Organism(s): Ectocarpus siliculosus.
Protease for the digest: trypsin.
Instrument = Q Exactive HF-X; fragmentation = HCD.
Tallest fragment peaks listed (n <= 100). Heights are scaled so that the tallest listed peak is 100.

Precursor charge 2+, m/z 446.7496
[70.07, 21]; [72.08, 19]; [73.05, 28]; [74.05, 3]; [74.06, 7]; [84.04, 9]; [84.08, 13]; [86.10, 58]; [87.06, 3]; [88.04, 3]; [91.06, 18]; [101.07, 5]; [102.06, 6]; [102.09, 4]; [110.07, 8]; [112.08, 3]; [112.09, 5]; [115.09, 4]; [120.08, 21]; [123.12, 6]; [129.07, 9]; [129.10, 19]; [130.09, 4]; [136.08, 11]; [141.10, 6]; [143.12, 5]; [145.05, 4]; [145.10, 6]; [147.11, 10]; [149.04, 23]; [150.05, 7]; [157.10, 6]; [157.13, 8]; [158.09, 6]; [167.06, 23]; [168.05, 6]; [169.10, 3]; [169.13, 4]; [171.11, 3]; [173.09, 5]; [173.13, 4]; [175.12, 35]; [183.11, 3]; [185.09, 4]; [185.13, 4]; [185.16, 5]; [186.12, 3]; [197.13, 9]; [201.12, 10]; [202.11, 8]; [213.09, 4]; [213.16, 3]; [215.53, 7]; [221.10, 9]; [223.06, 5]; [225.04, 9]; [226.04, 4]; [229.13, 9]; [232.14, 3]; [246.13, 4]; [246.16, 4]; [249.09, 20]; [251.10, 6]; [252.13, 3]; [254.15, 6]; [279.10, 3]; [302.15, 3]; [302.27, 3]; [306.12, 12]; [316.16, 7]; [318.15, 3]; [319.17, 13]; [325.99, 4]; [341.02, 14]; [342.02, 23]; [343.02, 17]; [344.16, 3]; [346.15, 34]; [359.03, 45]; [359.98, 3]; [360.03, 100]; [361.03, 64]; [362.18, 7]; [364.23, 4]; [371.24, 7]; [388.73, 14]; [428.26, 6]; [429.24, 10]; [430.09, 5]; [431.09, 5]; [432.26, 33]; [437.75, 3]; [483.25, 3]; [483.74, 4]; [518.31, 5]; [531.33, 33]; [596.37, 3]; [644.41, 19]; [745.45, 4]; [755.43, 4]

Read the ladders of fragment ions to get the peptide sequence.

The neutral mass calculated from the precursor m/z 446.7496 and charge 2+ is 891.485 Da.

We read the y series from the C-terminus, starting from water plus a proton (19.018):
y1 175.12: +156.10 = R
y2 232.14: +57.02 = G
y3 319.17: +87.03 = S
y4 432.26: +113.09 = L/I
y5 531.33: +99.07 = V
y6 644.41: +113.08 = L/I
MH+ - last y ion: 248.08 = maybe M(+15.99) + T; order not shown

b ladder, read from the N-terminal end, beginning with a proton (1.007):
b2 249.09: +248.08 = maybe M(+15.99) + T; order not shown
b3 362.18: +113.09 = L/I

Reading, N- to C-terminus: <248.08>LVLSGR (unresolved stretches are given as masses). Read L as L or I.

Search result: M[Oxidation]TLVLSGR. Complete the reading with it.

The gap of 248.08 is M[Oxidation]T, calculated 248.083.
Peptide mass: 891.485 Da (calculated).

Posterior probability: 0.99
Explained peaks: 72.08 -> V immonium | 74.06 -> T immonium | 86.10 -> L/I immonium | 112.09 -> R-NH3 immonium | 158.09 -> y1-NH3 | 175.12 -> y1 | 185.09 -> b2-CH4SO | 221.10 -> a2 | 232.14 -> y2 | 249.09 -> b2 | 302.15 -> y3-NH3 | 319.17 -> y3 | 344.16 -> b3-H2O | 362.18 -> b3 | 364.23 -> y7-H2O(2+) | 432.26 -> y4 | 437.75 -> parent-H2O(2+) | 531.33 -> y5 | 644.41 -> y6